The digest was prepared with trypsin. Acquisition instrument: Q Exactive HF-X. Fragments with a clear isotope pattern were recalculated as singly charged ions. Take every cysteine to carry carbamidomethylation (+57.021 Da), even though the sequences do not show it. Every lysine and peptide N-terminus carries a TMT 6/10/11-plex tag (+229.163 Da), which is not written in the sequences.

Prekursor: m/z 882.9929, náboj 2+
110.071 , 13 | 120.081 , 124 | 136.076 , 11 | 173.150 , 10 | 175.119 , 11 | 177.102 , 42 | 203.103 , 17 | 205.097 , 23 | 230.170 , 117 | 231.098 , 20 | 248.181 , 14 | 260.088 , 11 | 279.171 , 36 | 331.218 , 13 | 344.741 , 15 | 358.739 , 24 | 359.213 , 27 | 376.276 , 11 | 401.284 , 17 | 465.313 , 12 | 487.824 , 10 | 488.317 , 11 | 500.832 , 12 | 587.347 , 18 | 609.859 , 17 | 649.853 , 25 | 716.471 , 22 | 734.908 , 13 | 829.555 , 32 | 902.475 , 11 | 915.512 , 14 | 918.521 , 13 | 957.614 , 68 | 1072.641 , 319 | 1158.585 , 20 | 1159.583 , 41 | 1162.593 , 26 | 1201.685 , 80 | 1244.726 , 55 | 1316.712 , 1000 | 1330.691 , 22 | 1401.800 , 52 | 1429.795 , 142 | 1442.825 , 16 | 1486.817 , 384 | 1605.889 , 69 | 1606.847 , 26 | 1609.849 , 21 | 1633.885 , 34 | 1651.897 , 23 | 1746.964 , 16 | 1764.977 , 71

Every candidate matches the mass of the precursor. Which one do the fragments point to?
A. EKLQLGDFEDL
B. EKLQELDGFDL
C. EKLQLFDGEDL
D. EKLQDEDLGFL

Candidate D. The b and y ions that match come to 5 for A, 5 for B, 5 for C and 11 for D.

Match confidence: 99%
Peak annotations:
m/z 279.171: y2
m/z 359.213: b1
m/z 716.471: b2
m/z 829.555: b3
m/z 957.614: b4
m/z 1072.641: b5
m/z 1201.685: b6
m/z 1316.712: b7
m/z 1429.795: b8
m/z 1486.817: b9
m/z 1633.885: b10
m/z 649.853: b7-18^2
m/z 734.908: b9-18^2
m/z 331.218: a1
m/z 1401.800: a8
m/z 1605.889: a10
m/z 1764.977: p
m/z 177.102: int(GF-28)
m/z 205.097: int(GF)
m/z 120.081: Imm-F
m/z 230.170: cleaved tag